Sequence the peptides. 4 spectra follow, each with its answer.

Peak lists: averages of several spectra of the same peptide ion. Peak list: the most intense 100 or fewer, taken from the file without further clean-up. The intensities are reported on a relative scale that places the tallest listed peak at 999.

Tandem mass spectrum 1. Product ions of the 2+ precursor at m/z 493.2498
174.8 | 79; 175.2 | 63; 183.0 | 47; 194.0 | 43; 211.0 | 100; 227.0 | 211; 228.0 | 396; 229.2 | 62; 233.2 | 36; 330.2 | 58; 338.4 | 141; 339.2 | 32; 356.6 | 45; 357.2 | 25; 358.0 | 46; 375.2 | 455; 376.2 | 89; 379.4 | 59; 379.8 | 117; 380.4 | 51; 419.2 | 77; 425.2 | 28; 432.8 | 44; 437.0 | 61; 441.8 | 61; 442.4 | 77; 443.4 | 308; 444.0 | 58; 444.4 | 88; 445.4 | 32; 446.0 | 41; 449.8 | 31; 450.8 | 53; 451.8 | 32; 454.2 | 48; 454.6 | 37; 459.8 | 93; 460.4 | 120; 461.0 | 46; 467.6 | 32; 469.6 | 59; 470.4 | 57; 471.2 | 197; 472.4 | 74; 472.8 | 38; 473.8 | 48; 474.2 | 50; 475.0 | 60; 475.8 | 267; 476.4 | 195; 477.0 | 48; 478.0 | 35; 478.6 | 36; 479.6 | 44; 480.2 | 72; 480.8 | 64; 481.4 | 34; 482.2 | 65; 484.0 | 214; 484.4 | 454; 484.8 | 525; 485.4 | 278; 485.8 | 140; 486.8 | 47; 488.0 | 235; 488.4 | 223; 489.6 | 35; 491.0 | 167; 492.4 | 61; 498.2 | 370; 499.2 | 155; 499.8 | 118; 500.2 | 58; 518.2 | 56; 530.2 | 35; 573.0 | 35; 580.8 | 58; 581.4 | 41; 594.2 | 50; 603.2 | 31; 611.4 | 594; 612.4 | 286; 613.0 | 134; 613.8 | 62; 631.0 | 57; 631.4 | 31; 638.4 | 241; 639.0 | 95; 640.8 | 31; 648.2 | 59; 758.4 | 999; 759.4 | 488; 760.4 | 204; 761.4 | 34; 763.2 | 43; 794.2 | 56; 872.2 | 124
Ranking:
1. LNFIC[+57.0215]YR (very high)
Cleavages seen: 6 of 6 | Order taken from the database: none
Peak identities: [(175.2, "y1"), (338.4, "y2"), (498.2, "y3"), (611.4, "y4"), (758.4, "y5"), (379.8, "y5^2"), (872.2, "y6"), (228.0, "b2"), (375.2, "b3"), (488.4, "b4"), (648.2, "b5"), (211.0, "b2-NH3"), (357.2, "b3-H2O"), (471.2, "b4-NH3"), (631.4, "b5-NH3"), (484.4, "p-H2O^2"), (376.2, "b3+i"), (472.4, "b4-NH3+i"), (499.2, "y3+i"), (612.4, "y4+i"), (759.4, "y5+i")]

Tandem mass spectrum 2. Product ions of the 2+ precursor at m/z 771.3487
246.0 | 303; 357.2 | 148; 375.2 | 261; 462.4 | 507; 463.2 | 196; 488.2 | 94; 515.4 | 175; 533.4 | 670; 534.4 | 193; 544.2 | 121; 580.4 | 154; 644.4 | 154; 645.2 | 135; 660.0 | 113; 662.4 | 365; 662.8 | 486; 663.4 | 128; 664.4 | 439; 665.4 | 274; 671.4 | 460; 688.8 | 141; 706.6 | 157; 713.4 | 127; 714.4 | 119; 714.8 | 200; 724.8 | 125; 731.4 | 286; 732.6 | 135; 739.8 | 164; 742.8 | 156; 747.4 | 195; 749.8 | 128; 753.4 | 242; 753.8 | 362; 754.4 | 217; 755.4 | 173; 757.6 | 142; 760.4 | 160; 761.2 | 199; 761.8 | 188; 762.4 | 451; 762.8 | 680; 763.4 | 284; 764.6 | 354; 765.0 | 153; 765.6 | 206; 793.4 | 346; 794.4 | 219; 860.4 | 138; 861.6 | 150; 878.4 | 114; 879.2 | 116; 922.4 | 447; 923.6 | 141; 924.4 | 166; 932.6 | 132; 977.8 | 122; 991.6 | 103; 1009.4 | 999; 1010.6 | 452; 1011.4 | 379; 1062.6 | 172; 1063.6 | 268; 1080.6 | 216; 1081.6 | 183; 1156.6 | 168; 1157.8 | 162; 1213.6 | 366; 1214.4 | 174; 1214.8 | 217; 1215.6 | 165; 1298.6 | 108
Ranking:
1. LSQGFSEEMASEAR (very high)
Cleavages seen: 10 of 13 | Order taken from the database: L1-S2, M9-A10, A13-R14
Peak identities: [(246.0, "y2"), (375.2, "y3"), (462.4, "y4"), (664.4, "y6"), (793.4, "y7"), (922.4, "y8"), (1009.4, "y9"), (1156.6, "y10"), (1213.6, "y11"), (671.4, "y12^2"), (878.4, "b8"), (1080.6, "b10"), (357.2, "y3-H2O"), (731.4, "b7-H2O"), (860.4, "b8-H2O"), (1062.6, "b10-H2O"), (515.4, "b5-H2O or y5-H2O"), (533.4, "y5 or b5"), (991.6, "b9-H2O or y9-H2O"), (762.8, "p-H2O^2"), (463.2, "y4+i"), (732.6, "b7-H2O+i"), (794.4, "y7+i"), (923.6, "y8+i"), (1010.6, "y9+i"), (1081.6, "b10+i"), (1214.4, "y11+i")]

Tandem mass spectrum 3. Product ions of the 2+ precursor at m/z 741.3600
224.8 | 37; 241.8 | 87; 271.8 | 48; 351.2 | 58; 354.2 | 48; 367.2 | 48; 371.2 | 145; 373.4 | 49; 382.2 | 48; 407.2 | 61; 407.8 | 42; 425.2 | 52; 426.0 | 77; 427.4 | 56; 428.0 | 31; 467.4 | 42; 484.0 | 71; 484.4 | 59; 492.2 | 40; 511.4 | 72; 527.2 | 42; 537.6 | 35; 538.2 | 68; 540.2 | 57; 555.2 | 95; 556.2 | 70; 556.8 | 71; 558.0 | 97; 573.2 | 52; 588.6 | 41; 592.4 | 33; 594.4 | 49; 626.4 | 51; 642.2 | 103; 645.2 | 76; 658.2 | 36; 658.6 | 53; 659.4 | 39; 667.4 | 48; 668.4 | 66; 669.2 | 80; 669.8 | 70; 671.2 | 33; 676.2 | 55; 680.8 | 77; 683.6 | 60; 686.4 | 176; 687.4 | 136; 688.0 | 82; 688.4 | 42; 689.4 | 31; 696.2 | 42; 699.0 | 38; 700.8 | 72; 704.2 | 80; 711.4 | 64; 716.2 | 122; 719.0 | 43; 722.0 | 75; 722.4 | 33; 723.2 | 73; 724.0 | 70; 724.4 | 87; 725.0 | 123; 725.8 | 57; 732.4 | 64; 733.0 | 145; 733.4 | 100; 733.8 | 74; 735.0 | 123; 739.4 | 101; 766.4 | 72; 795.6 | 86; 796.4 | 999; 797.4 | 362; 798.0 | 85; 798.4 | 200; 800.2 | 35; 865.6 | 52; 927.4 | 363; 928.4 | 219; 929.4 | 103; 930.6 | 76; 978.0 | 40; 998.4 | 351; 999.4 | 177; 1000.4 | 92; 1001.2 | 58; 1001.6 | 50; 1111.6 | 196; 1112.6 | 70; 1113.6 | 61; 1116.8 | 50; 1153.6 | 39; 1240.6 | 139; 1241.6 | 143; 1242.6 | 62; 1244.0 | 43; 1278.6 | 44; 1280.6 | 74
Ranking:
1. LQEIAMPSNMYGK (very high)
Cleavages seen: 7 of 12 | Order taken from the database: L1-Q2, P7-M10, G12-K13
Peak identities: [(367.2, "y3"), (796.4, "y7"), (927.4, "y8"), (998.4, "y9"), (1111.6, "y10"), (1240.6, "y11"), (371.2, "b3"), (484.4, "b4"), (555.2, "b5"), (686.4, "b6"), (1278.6, "b11"), (354.2, "b3-NH3"), (668.4, "b6-H2O"), (766.4, "b7-NH3"), (797.4, "y7+i"), (928.4, "y8+i"), (999.4, "y9+i"), (1112.6, "y10+i")]

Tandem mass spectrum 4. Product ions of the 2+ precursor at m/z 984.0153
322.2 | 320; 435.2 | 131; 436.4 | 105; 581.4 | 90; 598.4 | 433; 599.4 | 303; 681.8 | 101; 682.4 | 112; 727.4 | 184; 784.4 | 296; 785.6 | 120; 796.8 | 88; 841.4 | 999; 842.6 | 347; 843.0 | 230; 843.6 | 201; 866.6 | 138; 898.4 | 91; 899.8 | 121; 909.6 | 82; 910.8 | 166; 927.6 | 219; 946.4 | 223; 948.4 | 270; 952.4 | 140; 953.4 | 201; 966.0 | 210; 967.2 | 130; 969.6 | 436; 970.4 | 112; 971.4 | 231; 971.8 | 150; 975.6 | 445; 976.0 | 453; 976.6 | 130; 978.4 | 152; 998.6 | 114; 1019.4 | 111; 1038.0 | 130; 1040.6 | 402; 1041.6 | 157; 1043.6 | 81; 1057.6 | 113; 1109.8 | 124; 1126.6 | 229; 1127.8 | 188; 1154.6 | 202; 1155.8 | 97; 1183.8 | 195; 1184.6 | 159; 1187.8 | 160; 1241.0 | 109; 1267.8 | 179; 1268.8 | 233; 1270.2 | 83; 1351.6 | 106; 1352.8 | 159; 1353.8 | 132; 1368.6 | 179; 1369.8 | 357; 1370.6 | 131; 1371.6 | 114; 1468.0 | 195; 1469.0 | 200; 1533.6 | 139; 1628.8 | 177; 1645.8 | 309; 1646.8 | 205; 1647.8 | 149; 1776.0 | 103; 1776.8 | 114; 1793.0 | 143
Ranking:
1. ALDTVVTNLAQGGEYIFR (very high)
Cleavages seen: 11 of 17 | Order taken from the database: A1-V6, N8-L9
Peak identities: [(322.2, "y2"), (435.2, "y3"), (598.4, "y4"), (727.4, "y5"), (784.4, "y6"), (841.4, "y7"), (969.6, "y8"), (1040.6, "y9"), (1267.8, "y11"), (1368.6, "y12"), (927.6, "b9"), (998.6, "b10"), (1126.6, "b11"), (1183.8, "b12"), (1369.8, "b14"), (1645.8, "b16"), (1793.0, "b17"), (682.4, "b7-H2O"), (909.6, "b9-H2O"), (1352.8, "b14-NH3"), (1628.8, "b16-NH3"), (1776.0, "b17-NH3"), (581.4, "b6-H2O or y4-NH3"), (976.0, "p-NH3^2"), (785.6, "y6+i"), (842.6, "y7+i"), (970.4, "y8+i"), (1041.6, "y9+i"), (1353.8, "b14-NH3+i"), (1646.8, "b16+i"), (1776.8, "b17-NH3+i")]

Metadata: The specimen is from Danio rerio. For these spectra the fragmentation method was CID. Expect fragment mass errors of up to 0.5 m/z.